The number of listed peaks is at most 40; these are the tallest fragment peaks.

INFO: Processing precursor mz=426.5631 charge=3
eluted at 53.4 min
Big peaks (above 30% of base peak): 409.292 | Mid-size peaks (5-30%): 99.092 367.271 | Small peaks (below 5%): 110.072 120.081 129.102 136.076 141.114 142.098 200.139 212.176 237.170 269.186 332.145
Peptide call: LAVNFSVSKPSE 60%; something else 40%
Interpreted peaks: {"120.081": "imm. F", "332.145": "y3"}

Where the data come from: The origin of the sample is Mus musculus. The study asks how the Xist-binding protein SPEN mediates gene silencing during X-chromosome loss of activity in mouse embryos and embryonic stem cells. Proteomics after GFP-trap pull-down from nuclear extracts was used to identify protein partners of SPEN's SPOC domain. Cleaved with trypsin. The mass spectrometer used was Q Exactive HF-X, with HCD as the fragmentation method.